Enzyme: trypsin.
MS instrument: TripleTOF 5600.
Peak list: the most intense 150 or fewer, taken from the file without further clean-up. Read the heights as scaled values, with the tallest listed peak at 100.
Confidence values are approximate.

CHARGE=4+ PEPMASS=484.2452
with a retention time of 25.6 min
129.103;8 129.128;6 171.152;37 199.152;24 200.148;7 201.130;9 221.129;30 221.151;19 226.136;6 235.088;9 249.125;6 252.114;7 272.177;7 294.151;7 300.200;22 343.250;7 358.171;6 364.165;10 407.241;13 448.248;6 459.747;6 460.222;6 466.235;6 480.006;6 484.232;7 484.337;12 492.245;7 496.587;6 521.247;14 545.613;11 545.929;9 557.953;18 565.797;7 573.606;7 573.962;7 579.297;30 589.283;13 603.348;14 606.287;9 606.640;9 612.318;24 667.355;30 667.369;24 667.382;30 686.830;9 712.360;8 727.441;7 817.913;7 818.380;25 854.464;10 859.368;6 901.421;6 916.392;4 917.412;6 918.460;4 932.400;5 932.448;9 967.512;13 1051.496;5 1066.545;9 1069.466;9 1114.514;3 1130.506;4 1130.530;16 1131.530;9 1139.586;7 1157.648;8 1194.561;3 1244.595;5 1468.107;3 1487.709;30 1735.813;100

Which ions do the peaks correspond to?
y2 294.151, y3 407.241, y5 667.355, y7 918.460, y7^2+ 459.747, y10 1244.595, y11^2+ 686.830, y12 1487.709, y12^3+ 496.587, y13^2+ 817.913, y13^3+ 545.613, y14 1735.813, y14^3+ 579.297, y15^3+ 612.318, b2 199.152, b3 300.200, b10 1130.530, b10^2+ 565.797, y1-18 129.103, y7-64 854.464, y7-17 901.421, y9-64 1066.545, a2 171.152, precursor-17^4+ 480.006, precursor^2+ 967.512, int. VT 201.130, int. TF 249.125, int. NH 252.114, int. TFD 364.165, int. PYLM(ox) 521.247, b10 M+1 1131.530

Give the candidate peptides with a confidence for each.
VVTFDKNPDNHPYLM(ox)K (high)

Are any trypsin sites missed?
The number of missed sites is 1: after K6.

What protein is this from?
Protein disulfide-isomerase (PDI, P52588, Zea mays), residues 250 to 265 (not unique: other genes encoding it, 5).

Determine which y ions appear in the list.
y2, y3, y5, y7, y10, y11, y12, y13, y14 and y15.